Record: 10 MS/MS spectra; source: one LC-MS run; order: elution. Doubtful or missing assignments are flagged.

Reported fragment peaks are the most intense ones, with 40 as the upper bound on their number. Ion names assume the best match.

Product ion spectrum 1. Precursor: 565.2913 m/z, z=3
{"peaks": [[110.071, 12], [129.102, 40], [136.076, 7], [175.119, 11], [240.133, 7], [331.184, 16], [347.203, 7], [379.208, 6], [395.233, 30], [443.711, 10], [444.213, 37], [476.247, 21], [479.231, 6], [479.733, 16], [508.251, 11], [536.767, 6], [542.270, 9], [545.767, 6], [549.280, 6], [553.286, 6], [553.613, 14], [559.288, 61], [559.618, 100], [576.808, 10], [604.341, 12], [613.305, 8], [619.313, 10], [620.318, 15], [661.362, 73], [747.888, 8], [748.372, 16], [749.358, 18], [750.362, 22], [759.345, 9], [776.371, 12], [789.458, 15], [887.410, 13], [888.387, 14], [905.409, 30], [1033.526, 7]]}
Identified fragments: 136.076 imm Y; 175.119 y1; 331.184 y6^2; 347.203 y3; 395.233 y7^2; 476.247 y4; 508.251 b9-18^2; 536.767 b10-18^2; 542.270 b5; 545.767 b10^2; 559.288 p-18^3; 559.618 p-17^3; 576.808 y10^2; 604.341 y5; 613.305 b6; 661.362 y6; 747.888 y13^2; 748.372 a7; 759.345 b7-17; 776.371 b7; 789.458 y7; 888.387 b8-17; 905.409 b8
Sequence: QAARDAYEKGKETAR (confidence 99%)

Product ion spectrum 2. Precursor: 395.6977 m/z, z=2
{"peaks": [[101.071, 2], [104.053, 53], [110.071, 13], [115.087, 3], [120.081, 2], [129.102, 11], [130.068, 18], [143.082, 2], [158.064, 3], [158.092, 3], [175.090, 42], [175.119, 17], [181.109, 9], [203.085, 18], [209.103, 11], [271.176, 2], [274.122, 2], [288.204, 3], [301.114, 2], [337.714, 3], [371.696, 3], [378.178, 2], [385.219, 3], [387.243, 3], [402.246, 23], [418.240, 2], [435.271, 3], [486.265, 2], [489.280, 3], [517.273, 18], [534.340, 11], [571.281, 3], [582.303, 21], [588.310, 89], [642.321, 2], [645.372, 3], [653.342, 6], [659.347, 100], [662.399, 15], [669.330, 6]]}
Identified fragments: 104.053 imm M; 115.087 int AA-28; 143.082 int AA; 158.092 y1-17; 175.090 a2; 175.119 y1; 203.085 b2; 271.176 y2-17; 274.122 b3; 288.204 y2; 301.114 int ADN; 385.219 y3-17; 402.246 y3; 517.273 y4; 571.281 y5-17; 588.310 y5; 642.321 y6-17; 659.347 y6
Sequence: MAADNLR (confidence 99%)

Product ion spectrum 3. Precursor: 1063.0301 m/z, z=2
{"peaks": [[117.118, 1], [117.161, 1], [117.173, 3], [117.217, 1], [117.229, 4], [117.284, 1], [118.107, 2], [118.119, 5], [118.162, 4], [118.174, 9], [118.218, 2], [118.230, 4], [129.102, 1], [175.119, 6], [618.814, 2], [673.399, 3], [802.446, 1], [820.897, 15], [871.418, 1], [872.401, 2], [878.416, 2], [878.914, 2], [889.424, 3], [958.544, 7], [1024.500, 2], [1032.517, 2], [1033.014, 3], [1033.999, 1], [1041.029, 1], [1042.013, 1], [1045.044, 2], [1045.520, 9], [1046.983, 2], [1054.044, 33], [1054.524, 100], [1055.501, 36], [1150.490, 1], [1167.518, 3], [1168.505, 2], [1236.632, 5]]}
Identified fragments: 175.119 y1; 618.814 y9^2; 673.399 y5; 802.446 y6; 820.897 y13^2; 871.418 b8-18; 872.401 b8-17; 878.416 y14^2; 878.914 y14^2 M+1; 889.424 b8; 958.544 y7; 1054.524 p-17^2; 1150.490 b10-17; 1167.518 b10; 1236.632 y9
Sequence: QIKDTTSDYDREKLQER (confidence 90%)

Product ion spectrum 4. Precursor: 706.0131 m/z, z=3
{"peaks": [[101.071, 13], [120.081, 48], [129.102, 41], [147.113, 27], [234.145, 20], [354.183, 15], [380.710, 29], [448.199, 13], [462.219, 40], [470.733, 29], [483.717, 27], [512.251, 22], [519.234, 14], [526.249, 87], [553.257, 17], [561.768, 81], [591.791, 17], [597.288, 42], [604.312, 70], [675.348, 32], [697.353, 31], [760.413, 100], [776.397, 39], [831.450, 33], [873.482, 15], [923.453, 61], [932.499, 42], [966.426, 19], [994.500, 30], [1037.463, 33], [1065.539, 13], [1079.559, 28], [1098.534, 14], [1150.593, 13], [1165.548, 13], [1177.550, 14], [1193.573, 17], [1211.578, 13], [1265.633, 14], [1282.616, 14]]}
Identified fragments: 101.071 imm Q; 120.081 imm F; 129.102 y1-18; 147.113 y1; 354.183 b6^2; 462.219 b8^2; 526.249 b9^2; 553.257 b10-17^2; 561.768 b10^2; 597.288 b11^2; 604.312 y5; 675.348 y6; 776.397 y7; 994.500 y9; 1065.539 y10; 1193.573 b11
Sequence: RLGHNETDQAAFTAPMQTK (confidence 99%)

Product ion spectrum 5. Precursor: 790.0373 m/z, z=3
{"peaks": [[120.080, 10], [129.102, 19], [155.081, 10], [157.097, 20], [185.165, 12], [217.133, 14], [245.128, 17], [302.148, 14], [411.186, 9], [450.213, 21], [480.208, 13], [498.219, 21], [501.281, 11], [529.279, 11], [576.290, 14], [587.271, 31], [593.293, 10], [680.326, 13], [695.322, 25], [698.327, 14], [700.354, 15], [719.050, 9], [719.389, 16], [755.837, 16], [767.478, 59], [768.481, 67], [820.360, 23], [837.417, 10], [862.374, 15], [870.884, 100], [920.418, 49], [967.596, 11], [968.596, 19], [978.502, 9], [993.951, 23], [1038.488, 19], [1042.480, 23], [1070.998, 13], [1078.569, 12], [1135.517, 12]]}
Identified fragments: 120.080 imm F; 129.102 a2; 155.081 int GP; 157.097 b2; 217.133 int PF-28; 245.128 int PF; 302.148 int GPF; 450.213 y4; 501.281 a6; 529.279 b6; 576.290 y10^2; 587.271 y5; 698.327 y12^2; 700.354 y6; 755.837 y13^2; 820.360 y14^2; 837.417 y7; 862.374 y15-17^2; 870.884 y15^2; 920.418 y16^2; 993.951 y17^2; 1038.488 y9; 1042.480 y18^2; 1070.998 y19^2
Sequence: VGAGPFVTEDEDISNHLHSMGR (confidence 99%)

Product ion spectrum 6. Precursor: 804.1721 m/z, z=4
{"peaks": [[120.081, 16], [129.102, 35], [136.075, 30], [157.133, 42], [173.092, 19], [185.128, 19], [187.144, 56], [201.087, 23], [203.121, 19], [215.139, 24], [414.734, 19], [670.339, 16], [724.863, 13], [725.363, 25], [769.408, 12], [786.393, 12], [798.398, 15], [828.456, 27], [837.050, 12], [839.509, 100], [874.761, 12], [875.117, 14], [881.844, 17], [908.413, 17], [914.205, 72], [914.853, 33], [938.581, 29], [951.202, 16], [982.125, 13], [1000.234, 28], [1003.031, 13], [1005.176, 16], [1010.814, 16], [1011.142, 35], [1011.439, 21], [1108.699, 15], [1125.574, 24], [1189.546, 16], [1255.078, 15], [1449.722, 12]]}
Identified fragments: 120.081 imm F; 136.075 imm Y; 173.092 a2; 201.087 b2; 414.734 y7^2; 798.398 b14^2; 828.456 y7
Sequence: AEYDLSNNKNVSFILKTPHDVPQDILSR (confidence 60%)

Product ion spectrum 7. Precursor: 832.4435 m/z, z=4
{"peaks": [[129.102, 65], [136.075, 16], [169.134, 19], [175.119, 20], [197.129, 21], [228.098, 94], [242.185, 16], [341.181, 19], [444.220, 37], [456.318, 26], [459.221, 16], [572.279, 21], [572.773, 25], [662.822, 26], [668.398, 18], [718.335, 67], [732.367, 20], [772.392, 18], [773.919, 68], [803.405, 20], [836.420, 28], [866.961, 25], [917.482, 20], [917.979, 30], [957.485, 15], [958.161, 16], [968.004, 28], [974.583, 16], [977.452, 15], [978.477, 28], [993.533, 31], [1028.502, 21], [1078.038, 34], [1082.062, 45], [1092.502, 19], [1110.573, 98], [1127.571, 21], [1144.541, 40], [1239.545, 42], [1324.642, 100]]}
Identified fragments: 136.075 imm Y; 175.119 y1; 242.185 b2; 456.318 b4; 668.398 b6; 773.919 y14^2; 866.961 y15^2; 917.482 y16^2; 917.979 y16^2 M+1; 957.485 y26^3; 968.004 y17^2; 993.533 b9; 1082.062 y19^2; 1110.573 y20^2
Sequence: KITIPDPNNIGPMTTWPPRKPGAIYMGGFR via the M+1 peak (confidence 85%)

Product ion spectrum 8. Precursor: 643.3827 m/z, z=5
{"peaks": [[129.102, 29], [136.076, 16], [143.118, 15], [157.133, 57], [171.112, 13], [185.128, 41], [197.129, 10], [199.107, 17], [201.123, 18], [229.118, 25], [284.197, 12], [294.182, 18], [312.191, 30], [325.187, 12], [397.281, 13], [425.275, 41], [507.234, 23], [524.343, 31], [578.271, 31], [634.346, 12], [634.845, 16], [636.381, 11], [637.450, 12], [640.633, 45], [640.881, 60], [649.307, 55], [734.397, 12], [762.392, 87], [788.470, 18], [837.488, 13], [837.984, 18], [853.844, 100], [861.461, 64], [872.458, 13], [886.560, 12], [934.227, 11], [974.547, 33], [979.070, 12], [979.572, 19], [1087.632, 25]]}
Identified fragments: 129.102 y1-18; 136.076 imm Y; 157.133 a2; 185.128 b2; 284.197 b3; 397.281 int IGLL; 636.381 b7-18; 788.470 b23^3; 837.488 y15^2; 837.984 y15^2 M+1; 853.844 y24^3; 934.227 y27^3; 979.070 y18^2; 979.572 y9
Sequence: AIVEAGIPVVGHIGLLPQKVLEEGGYKIKGK (confidence 90%)

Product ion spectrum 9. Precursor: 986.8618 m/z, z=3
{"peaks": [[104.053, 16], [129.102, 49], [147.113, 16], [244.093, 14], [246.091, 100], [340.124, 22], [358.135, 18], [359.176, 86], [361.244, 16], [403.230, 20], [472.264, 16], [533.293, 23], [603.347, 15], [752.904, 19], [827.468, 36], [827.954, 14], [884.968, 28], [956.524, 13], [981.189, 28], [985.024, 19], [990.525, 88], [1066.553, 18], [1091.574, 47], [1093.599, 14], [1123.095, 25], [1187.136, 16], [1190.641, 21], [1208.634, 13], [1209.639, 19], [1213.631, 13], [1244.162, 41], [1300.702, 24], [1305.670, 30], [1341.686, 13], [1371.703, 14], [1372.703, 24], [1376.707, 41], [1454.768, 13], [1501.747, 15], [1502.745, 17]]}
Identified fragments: 104.053 imm M; 129.102 y1-18; 147.113 y1; 246.091 b2; 359.176 b3; 361.244 y3; 472.264 b4; 533.293 y5; 752.904 y14^2; 884.968 b15^2; 956.524 b8; 981.189 p-17^3; 985.024 b17^2; 990.525 y9; 1066.553 y19^2; 1091.574 y10; 1123.095 y20^2; 1187.136 y21^2; 1190.641 y11; 1213.631 b10; 1244.162 y22^2; 1300.702 y23^2; 1305.670 y12; 1341.686 b11; 1376.707 y13; 1454.768 b12
Sequence: MNIINKIEQEQLKADVTPFNVGDTIK (confidence 99%)

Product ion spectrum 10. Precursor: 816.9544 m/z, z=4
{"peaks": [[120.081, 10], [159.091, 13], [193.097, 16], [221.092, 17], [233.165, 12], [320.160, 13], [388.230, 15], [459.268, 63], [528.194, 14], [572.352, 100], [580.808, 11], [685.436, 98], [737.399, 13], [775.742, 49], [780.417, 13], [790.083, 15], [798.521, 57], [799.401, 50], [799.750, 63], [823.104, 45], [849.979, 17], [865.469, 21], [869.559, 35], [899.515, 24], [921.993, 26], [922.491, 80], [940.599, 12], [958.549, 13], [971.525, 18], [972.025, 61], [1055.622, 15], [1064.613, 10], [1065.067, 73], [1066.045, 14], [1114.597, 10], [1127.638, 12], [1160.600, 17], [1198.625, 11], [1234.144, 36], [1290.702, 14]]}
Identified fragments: 120.081 imm F; 233.165 a2; 388.230 y3; 459.268 y4; 528.194 int PDAED; 572.352 y5; 685.436 y6; 737.399 b20^3; 775.742 b21^3; 798.521 y7; 823.104 b23^3; 849.979 b15^2; 869.559 y8; 899.515 b16^2; 940.599 y9; 1055.622 y10; 1198.625 b22^2; 1234.144 b23^2
Sequence: LFDSKNLSRVPDVKVVPDAEDAALLLANVR (confidence 90%)

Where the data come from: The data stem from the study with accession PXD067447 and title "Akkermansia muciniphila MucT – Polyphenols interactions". Sample organism: Akkermansia muciniphila ATCC BAA-835. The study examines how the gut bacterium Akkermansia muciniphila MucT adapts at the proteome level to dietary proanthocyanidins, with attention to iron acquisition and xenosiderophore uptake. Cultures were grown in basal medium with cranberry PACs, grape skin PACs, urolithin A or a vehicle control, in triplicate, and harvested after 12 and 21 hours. Conditions of this sample: strain: MucT (ATCC BAA-835); material: cells; medium: basal medium; treatment: vehicle control; time: 21 h. Proteins were cut into peptides with trypsin. Fragmentation: HCD; instrument: Orbitrap Exploris 480.